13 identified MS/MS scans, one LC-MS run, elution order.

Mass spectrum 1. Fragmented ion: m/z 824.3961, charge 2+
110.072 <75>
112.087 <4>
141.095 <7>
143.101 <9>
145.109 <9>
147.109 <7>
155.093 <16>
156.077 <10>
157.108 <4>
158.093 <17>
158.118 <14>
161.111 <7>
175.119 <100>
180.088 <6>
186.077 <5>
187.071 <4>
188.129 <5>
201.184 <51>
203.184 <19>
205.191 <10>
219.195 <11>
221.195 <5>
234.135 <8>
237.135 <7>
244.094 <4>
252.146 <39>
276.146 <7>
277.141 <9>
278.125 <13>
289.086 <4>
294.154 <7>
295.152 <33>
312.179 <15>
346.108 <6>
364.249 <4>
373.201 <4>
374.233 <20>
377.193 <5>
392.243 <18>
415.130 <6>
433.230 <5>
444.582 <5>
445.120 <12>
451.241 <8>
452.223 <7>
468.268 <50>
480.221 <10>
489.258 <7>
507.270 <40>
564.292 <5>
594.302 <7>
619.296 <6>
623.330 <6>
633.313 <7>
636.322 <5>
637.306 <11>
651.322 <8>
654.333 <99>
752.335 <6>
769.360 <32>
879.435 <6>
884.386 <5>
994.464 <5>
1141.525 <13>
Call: (itraq8)-SDGSLDDGEGVHR [0.99]
Share of listed intensity explained: 63%
Observed mass: 1646.778 Da
Ion assignments: 110.07 = imm(H), 112.09 = imm(R-NH3), 157.11 = y1-H2O+, 158.09 = y1-NH3+, 175.12 = y1+, 187.07 = int. GE, 237.14 = int. VH, 244.09 = int. GEG, 294.15 = int. GVH, 295.15 = y2-NH3+, 312.18 = y2+, 364.25 = a1+, 392.24 = b1+, 451.24 = y4-NH3+, 468.27 = y4+, 489.26 = b2-H2O+, 507.27 = b2+, 564.29 = b3+, 623.33 = a4+, 633.31 = b4-H2O+, 636.32 = y6-H2O+, 637.31 = y6-NH3+, 651.32 = b4+, 654.33 = y6+, 752.34 = y7-NH3+, 769.36 = y7+, 879.44 = b6+, 884.39 = y8+, 994.46 = b7+, 1141.53 = y11+

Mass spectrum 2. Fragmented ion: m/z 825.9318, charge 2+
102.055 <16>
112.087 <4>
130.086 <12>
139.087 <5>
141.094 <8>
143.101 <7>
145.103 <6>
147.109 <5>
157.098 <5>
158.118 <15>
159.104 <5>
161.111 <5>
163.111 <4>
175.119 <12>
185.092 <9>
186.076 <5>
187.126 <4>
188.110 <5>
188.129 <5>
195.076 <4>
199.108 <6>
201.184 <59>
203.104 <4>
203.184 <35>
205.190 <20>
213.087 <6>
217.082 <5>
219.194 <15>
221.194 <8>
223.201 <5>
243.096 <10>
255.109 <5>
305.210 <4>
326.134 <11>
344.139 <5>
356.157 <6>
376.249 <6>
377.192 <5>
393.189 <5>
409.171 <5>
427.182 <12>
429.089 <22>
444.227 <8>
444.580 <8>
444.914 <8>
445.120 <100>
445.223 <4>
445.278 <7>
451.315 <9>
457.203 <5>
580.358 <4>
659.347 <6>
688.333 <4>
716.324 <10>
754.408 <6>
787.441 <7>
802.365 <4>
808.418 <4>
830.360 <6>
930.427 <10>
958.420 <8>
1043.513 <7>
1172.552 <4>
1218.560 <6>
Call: (ac)-AETTDRNQIEK(itraq8) [0.90]
Share of listed intensity explained: 18%
Observed mass: 1649.849 Da
Ion assignments: 102.06 = imm(E), 112.09 = imm(R-NH3), 243.10 = b2+, 305.21 = tag ion, 326.13 = b3-H2O+, 344.14 = b3+, 427.18 = b4-H2O+, 451.32 = y1+, 580.36 = y2+, 716.32 = b6+, 802.37 = a7+, 830.36 = b7+, 930.43 = a8+, 958.42 = b8+

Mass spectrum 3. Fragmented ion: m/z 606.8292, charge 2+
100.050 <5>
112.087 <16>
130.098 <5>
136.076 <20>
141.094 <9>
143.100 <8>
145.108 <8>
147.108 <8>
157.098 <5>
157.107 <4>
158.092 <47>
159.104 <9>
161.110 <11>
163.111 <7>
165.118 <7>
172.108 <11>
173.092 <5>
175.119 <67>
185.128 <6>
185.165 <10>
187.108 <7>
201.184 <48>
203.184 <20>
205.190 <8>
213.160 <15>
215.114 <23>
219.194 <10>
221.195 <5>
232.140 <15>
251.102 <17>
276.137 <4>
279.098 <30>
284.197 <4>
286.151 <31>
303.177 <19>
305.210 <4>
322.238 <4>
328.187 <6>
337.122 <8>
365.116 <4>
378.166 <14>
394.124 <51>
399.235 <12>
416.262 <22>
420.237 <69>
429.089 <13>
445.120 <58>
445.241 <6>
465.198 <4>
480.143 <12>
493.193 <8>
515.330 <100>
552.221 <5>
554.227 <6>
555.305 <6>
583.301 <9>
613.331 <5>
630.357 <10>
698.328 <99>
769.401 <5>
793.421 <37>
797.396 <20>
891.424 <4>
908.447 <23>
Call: (itraq8)-DYDVLAGR [0.99]
Share of listed intensity explained: 65%
Observed mass: 1211.644 Da
Ion assignments: 112.09 = imm(R-NH3), 136.08 = imm(Y), 157.11 = y1-H2O+, 158.09 = y1-NH3+, 175.12 = y1+, 185.13 = int. LA, 185.17 = int. VL-CO, 213.16 = int. VL, 215.11 = y2-NH3+, 232.14 = y2+, 251.10 = int. YD-CO, 279.10 = int. YD, 284.20 = int. VLA, 286.15 = y3-NH3+, 303.18 = y3+, 305.21 = tag ion, 328.19 = int. DVL, 378.17 = int. YDV, 399.24 = y4-NH3+, 416.26 = y4+, 420.24 = b1+, 515.33 = y5+, 555.31 = a2+, 583.30 = b2+, 613.33 = y6-NH3+, 630.36 = y6+, 698.33 = b3+, 769.40 = a4+, 793.42 = y7+, 797.40 = b4+

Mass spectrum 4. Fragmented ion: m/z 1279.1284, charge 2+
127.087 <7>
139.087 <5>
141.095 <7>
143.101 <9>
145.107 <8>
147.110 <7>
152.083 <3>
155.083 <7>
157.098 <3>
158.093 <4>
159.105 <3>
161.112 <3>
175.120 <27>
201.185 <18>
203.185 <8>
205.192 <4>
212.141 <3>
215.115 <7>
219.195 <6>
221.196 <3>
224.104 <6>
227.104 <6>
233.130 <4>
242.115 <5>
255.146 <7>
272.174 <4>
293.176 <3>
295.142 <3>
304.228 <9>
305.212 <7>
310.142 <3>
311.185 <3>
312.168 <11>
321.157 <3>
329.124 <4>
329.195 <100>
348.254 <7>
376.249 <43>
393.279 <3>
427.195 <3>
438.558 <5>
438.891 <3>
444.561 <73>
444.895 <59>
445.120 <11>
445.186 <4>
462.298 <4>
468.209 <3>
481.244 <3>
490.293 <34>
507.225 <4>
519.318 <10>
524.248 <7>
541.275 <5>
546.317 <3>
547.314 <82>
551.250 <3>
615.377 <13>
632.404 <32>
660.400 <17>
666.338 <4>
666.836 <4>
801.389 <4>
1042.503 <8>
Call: (itraq8)-ANGLPSGPETASEPGSPYPDGPR [0.90]
Share of listed intensity explained: 59%
Observed mass: 2556.242 Da
Ion assignments: 127.09 = int. GP-CO, 155.08 = int. GP, 158.09 = y1-NH3+, 175.12 = y1+, 224.10 = int. PSG-H2O, 227.10 = int. PE, 242.12 = int. PSG, 255.15 = y2-NH3+, 272.17 = y2+, 305.21 = tag ion, 311.19 = y3-H2O+, 312.17 = y3-NH3+, 329.20 = y3+, 348.25 = a1+, 376.25 = b1+, 427.20 = y4-NH3+, 462.30 = a2+, 468.21 = int. PSGPE, 490.29 = b2+, 519.32 = a3+, 524.25 = y5-NH3+, 541.28 = y5+, 547.31 = b3+, 632.40 = a4+, 660.40 = b4+, 801.39 = y7+, 1042.50 = y10+

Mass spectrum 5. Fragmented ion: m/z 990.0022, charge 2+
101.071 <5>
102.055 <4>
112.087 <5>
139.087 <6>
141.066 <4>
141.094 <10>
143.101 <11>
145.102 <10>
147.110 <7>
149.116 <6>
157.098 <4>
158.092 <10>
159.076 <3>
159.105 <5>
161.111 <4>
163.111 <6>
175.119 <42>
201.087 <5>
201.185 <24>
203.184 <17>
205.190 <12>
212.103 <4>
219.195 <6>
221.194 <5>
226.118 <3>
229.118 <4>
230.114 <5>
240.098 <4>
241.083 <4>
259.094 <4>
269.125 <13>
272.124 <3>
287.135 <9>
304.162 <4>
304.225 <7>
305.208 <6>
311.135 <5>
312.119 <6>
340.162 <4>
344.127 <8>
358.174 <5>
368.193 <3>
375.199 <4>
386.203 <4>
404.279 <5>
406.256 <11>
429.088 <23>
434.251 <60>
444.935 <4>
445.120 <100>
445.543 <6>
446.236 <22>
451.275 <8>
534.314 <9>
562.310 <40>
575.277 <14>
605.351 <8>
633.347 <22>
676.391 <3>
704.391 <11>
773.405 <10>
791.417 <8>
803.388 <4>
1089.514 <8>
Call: (itraq8)-EQAASVGTQVEEAAER [0.99]
Share of listed intensity explained: 52%
Observed mass: 1977.990 Da
Ion assignments: 101.07 = imm(Q), 102.06 = imm(E), 112.09 = imm(R-NH3), 141.07 = int. AS-H2O, 157.10 = int. VG, 158.09 = y1-NH3+, 159.08 = int. AS, 175.12 = y1+, 201.09 = int. EA, 212.10 = int. TQ-H2O, 229.12 = int. VE, 230.11 = int. TQ, 241.08 = int. EE-H2O, 259.09 = int. EE, 272.12 = int. EAA, 287.14 = y2-NH3+, 304.16 = y2+, 305.21 = tag ion, 358.17 = y3-NH3+, 375.20 = y3+, 386.20 = int. VGTQ, 406.26 = a1+, 434.25 = b1+, 446.24 = y4+, 534.31 = a2+, 562.31 = b2+, 575.28 = y5+, 605.35 = a3+, 633.35 = b3+, 676.39 = a4+, 704.39 = b4+, 791.42 = b5+, 803.39 = y7+, 1089.51 = y10+

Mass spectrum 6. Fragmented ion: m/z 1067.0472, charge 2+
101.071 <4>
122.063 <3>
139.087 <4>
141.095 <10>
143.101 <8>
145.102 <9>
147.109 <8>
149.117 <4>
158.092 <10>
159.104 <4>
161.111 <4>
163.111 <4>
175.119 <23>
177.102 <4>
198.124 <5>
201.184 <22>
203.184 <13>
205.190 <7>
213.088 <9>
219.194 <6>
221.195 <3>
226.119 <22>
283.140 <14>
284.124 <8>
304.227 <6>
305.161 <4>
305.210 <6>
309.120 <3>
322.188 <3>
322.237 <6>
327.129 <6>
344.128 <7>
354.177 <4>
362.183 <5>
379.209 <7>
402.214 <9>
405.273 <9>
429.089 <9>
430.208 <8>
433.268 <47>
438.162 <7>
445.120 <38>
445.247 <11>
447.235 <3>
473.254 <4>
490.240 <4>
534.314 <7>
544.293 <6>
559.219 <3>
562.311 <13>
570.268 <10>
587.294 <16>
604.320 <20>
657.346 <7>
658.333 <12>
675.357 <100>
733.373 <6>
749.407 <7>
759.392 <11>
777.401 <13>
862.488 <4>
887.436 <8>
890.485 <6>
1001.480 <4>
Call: (itraq8)-QENTIIENPDAPQGFR [0.99]
Share of listed intensity explained: 61%
Observed mass: 2132.080 Da
Ion assignments: 101.07 = imm(Q), 158.09 = y1-NH3+, 175.12 = y1+, 198.12 = int. PQ-CO, 213.09 = int. PD, 226.12 = int. PQ, 283.14 = int. PQG, 284.12 = int. PDA, 305.16 = y2-NH3+, 305.21 = tag ion, 322.19 = y2+, 327.13 = int. NPD, 354.18 = int. APQG, 362.18 = y3-NH3+, 379.21 = y3+, 405.27 = a1+, 430.21 = int. PQGF, 433.27 = b1+, 490.24 = y4-NH3+, 534.31 = a2+, 562.31 = b2+, 587.29 = y5-NH3+, 604.32 = y5+, 675.36 = y6+, 749.41 = a4+, 759.39 = b4-H2O+, 777.40 = b4+, 862.49 = a5+, 887.44 = y8+, 890.49 = b5+, 1001.48 = y9+

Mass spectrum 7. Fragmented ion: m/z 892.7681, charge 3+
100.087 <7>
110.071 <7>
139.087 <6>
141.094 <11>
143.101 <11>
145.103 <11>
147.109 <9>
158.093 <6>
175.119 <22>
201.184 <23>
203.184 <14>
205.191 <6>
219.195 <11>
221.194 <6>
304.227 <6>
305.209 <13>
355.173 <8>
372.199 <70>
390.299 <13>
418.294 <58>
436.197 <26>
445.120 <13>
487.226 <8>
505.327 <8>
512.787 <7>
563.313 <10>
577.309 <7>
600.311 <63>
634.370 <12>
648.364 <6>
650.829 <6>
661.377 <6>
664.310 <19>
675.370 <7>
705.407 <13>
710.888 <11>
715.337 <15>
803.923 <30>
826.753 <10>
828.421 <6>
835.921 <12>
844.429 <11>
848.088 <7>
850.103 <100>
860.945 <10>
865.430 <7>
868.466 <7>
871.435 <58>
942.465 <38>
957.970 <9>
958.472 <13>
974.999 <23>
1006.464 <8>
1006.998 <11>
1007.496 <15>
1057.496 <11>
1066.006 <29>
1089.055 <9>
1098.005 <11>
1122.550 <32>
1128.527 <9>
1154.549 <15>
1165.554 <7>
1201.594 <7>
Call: (itraq8)-ISEAYREM(ox)LAADNLDIDNM(ox)R [0.99]
Share of listed intensity explained: 51%
Observed mass: 2675.282 Da
Ion assignments: 158.09 = y1-NH3+, 175.12 = y1+, 305.21 = tag ion, 372.20 = y3-CH4SO+, 390.30 = a1+, 418.29 = b1+, 436.20 = y3+, 487.23 = y4-CH4SO+, 505.33 = b2+, 512.79 = b6++, 577.31 = b7++, 600.31 = y5-CH4SO+, 634.37 = b3+, 650.83 = b8++, 664.31 = y5+, 705.41 = b4+, 715.34 = y6-CH4SO+, 828.42 = y7-CH4SO+, 835.92 = b12++, 868.47 = b5+, 871.44 = prec-CH4SO+++, 942.47 = y8-CH4SO+, 1006.46 = y8+, 1007.00 = b15++, 1007.50 = b15++ M+1, 1057.50 = y9-CH4SO+, 1128.53 = y10-CH4SO+

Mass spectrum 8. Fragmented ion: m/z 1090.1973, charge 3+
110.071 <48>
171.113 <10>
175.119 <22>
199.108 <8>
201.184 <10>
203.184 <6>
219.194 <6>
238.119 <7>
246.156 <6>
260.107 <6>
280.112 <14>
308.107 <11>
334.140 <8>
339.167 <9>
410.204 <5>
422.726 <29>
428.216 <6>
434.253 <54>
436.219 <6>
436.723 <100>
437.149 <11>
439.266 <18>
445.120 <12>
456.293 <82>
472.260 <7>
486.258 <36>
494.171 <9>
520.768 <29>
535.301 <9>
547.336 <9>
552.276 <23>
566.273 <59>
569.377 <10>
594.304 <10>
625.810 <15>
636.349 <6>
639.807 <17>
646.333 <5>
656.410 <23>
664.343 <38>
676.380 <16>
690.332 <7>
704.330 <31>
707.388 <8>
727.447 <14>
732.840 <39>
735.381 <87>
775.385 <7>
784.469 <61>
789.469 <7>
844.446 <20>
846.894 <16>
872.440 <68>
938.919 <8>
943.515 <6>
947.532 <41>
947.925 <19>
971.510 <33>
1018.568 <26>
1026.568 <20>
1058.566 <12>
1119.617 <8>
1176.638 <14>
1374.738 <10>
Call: (itraq8)-ETEAHVC(cam)FEGLDSDPTGTAYGASIPLAR [0.99]
Share of listed intensity explained: 82%
Observed mass: 3267.570 Da
Ion assignments: 110.07 = imm(H), 171.11 = int. GL, 175.12 = y1+, 199.11 = int. PT, 246.16 = y2+, 260.11 = int. VC(cam), 280.11 = int. C(cam)F-CO, 308.11 = int. C(cam)F, 334.14 = int. FEG, 428.22 = int. PTGTA, 434.25 = b1+, 436.72 = b5++, 437.15 = int. C(cam)FE, 439.27 = y4-NH3+, 456.29 = y4+, 486.26 = b6++, 494.17 = int. C(cam)FEG, 535.30 = b2+, 566.27 = b7++, 569.38 = y5+, 636.35 = a3+, 639.81 = b8++, 646.33 = b3-H2O+, 656.41 = y6+, 664.34 = b3+, 704.33 = b9++, 707.39 = a4+, 727.45 = y7+, 732.84 = b10++, 735.38 = b4+, 784.47 = y8+, 844.45 = a5+, 846.89 = b12++, 872.44 = b5+, 938.92 = b14-H2O++, 943.52 = a6+, 947.53 = y9+, 947.93 = b14++, 971.51 = b6+, 1018.57 = y10+, 1119.62 = y11+, 1176.64 = y12+, 1374.74 = y14+

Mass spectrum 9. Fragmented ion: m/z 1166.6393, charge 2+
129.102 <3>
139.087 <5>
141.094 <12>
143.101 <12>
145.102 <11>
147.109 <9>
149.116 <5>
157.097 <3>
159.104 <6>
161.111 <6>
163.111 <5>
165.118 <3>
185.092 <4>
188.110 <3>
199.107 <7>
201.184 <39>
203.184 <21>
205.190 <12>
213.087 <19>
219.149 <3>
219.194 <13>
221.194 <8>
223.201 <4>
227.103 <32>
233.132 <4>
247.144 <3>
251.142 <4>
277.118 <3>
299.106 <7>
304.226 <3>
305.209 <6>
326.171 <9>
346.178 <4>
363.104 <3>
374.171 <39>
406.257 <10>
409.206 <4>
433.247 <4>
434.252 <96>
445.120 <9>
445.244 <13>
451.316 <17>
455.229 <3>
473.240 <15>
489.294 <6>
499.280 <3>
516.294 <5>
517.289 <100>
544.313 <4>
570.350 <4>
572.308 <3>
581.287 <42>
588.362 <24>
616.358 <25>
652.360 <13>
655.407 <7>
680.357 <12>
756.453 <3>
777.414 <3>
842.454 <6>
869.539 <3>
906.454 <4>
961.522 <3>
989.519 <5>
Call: (itraq8)-EM(ox)VPEFVVPDLTGFK(itraq8) [0.99]
Share of listed intensity explained: 54%
Observed mass: 2331.264 Da
Ion assignments: 305.21 = tag ion, 326.17 = int. VPE, 374.17 = int. PEF, 406.26 = a1+, 434.25 = b1+, 451.32 = y1+, 473.24 = int. VPEF, 517.29 = b2-CH4SO+, 572.31 = int. PEFVV, 581.29 = b2+, 616.36 = b3-CH4SO+, 652.36 = a3+, 655.41 = y3+, 680.36 = b3+, 756.45 = y4+, 777.41 = b4+, 842.45 = b5-CH4SO+, 869.54 = y5+, 906.45 = b5+, 989.52 = b6-CH4SO+

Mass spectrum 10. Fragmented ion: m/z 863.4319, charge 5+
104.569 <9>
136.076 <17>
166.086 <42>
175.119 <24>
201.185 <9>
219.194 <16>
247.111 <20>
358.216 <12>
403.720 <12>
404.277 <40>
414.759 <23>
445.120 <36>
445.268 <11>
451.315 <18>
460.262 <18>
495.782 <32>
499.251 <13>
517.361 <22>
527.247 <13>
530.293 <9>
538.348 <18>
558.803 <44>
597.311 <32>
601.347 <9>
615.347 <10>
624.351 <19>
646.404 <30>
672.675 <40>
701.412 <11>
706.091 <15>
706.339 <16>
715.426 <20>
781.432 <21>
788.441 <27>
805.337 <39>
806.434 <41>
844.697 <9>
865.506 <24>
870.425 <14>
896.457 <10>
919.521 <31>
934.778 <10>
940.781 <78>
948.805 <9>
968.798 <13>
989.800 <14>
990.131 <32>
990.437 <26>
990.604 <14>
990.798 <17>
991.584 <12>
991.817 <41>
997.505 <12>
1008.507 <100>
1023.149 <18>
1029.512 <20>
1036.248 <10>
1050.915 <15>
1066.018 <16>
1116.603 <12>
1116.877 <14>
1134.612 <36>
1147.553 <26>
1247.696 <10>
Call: (itraq8)-VLEC(cam)LASGIVM(ox)PDGSGIYDPC(cam)EK(itraq8)EATDAIGHLDR [0.99]
Share of listed intensity explained: 48%
Observed mass: 4312.123 Da
Ion assignments: 136.08 = imm(Y), 175.12 = y1+, 247.11 = int. VM(ox), 404.28 = b1+, 499.25 = y9++, 517.36 = b2+, 527.25 = int. PDGSGI, 597.31 = y5+, 646.40 = b3+, 672.68 = y15+++, 781.43 = y7+, 806.43 = b4+, 896.46 = y8+, 919.52 = b5+, 940.78 = y23+++, 989.80 = y24+++, 990.13 = y24+++ M+1, 997.51 = y9+, 1008.51 = y15++, 1066.02 = y16++, 1116.60 = b8-H2O+, 1134.61 = b8+, 1147.55 = y17++, 1247.70 = b9+

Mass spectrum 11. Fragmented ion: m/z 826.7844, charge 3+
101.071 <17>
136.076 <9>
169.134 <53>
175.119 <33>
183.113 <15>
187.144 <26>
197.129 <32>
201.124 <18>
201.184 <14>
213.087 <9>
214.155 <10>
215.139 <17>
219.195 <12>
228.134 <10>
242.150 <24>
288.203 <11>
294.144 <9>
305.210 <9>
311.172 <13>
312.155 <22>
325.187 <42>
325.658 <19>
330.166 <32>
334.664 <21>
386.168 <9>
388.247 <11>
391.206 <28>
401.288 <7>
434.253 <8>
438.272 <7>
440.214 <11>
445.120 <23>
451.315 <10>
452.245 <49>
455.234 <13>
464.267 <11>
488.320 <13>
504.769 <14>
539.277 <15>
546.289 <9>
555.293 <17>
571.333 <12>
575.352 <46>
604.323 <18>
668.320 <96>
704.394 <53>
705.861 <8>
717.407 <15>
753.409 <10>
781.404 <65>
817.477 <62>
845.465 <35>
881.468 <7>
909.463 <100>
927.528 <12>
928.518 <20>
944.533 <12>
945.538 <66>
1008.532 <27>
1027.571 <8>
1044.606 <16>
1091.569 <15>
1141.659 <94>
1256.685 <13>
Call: (itraq8)-M(ox)SELQVTLDPVQLESSLLR [0.99]
Share of listed intensity explained: 84%
Observed mass: 2477.331 Da
Ion assignments: 101.07 = imm(Q), 169.13 = int. PV-CO, 175.12 = y1+, 183.11 = int. VT-H2O, 187.14 = int. TL-CO, 197.13 = int. PV, 201.12 = int. VT, 213.09 = int. DP, 214.16 = int. LQ-CO, 215.14 = int. TL, 228.13 = int. QV, 242.15 = int. LQ, 288.20 = y2+, 305.21 = tag ion, 312.16 = int. DPV, 325.19 = int. PVQ, 330.17 = int. SEL, 401.29 = y3+, 438.27 = int. PVQL, 440.21 = int. DPVQ, 452.25 = b1+, 464.27 = y8-H2O++, 488.32 = y4+, 539.28 = b2+, 571.33 = y10++, 575.35 = y5+, 604.32 = b3-CH4SO+, 668.32 = b3+, 704.39 = y6+, 717.41 = b4-CH4SO+, 753.41 = a4+, 781.40 = b4+, 817.48 = y7+, 845.47 = b5-CH4SO+, 881.47 = a5+, 909.46 = b5+, 927.53 = y8-H2O+, 928.52 = y8-NH3+, 944.53 = b6-CH4SO+, 945.54 = y8+, 1008.53 = b6+, 1027.57 = y9-NH3+, 1044.61 = y9+, 1091.57 = b7-H2O+, 1141.66 = y10+, 1256.69 = y11+

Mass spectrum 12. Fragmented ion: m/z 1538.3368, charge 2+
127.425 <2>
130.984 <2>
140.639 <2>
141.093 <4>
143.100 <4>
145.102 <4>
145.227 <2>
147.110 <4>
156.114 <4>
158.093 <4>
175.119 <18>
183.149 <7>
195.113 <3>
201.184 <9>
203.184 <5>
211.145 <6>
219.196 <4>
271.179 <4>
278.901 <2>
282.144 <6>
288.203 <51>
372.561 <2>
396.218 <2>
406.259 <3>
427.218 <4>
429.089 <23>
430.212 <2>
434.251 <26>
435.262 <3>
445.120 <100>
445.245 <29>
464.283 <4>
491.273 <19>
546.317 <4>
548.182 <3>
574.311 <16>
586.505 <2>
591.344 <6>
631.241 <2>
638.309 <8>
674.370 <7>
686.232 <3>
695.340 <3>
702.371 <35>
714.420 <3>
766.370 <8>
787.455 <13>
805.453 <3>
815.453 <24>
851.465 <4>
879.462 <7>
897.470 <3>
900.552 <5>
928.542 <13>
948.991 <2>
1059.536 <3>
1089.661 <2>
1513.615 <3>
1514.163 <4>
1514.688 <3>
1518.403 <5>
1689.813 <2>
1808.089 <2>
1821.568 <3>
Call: (itraq8)-EGM(ox)QLIYLPPSPLLAESTTPITDIR [0.90]
Share of listed intensity explained: 45%
Observed mass: 3074.659 Da
Ion assignments: 158.09 = y1-NH3+, 175.12 = y1+, 271.18 = y2-NH3+, 282.14 = int. PPS, 288.20 = y2+, 406.26 = a1+, 427.22 = int. PITD, 434.25 = b1+, 435.26 = b1+ M+1, 491.27 = b2+, 574.31 = b3-CH4SO+, 638.31 = b3+, 702.37 = b4-CH4SO+, 714.42 = y6+, 766.37 = b4+, 815.45 = y7+, 851.47 = a5+, 879.46 = b5+, 928.54 = b6-CH4SO+

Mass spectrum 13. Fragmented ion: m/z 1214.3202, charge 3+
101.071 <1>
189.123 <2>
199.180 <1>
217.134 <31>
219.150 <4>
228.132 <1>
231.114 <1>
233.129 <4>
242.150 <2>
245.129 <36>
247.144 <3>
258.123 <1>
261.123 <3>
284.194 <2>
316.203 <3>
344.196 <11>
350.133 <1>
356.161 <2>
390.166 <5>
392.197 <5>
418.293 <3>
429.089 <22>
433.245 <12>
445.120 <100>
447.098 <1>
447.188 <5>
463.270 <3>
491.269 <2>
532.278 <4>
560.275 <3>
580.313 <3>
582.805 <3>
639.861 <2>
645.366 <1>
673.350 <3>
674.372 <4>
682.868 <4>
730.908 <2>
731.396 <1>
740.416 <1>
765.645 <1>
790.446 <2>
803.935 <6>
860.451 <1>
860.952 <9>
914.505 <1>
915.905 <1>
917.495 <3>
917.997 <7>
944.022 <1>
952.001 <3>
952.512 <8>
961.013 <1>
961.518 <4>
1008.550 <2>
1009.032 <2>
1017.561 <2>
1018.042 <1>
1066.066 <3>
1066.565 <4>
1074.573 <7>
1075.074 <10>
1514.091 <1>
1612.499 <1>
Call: (itraq8)-LSREEGTSLSLENLSLNPYEGLLLQFPFVA [0.90]
Share of listed intensity explained: 35%
Observed mass: 3639.939 Da
Ion assignments: 101.07 = imm(Q), 189.12 = y2+, 284.19 = int. GLL, 344.20 = int. PFV, 350.13 = int. YEG, 390.17 = int. PYE, 392.20 = int. FPF, 418.29 = b1+, 433.25 = y4+, 447.19 = int. PYEG, 491.27 = int. FPFV, 560.28 = int. PYEGL, 580.31 = y5+, 582.81 = b8++, 673.35 = int. PYEGLL, 682.87 = b10++, 730.91 = b11-NH3++, 803.94 = b12++, 860.95 = b13++, 917.50 = b14++, 918.00 = b14++ M+1, 952.00 = b15-H2O++, 952.51 = b15-NH3++, 961.01 = b15++, 1008.55 = b16-H2O++, 1009.03 = b16-NH3++, 1017.56 = b16++, 1066.07 = b17-NH3++, 1066.57 = b17-NH3++ M+1, 1074.57 = b17++, 1075.07 = b17++ M+1

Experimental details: The sample was obtained from Rattus rattus. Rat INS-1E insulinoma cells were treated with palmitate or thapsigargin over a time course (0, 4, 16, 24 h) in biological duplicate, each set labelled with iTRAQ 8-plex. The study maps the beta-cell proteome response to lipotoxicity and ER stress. The sample: material: INS-1E insulinoma cells; strain: INS-1E. Digestion: trypsin. Instrument used: LTQ Orbitrap Velos. Fragmentation used: HCD.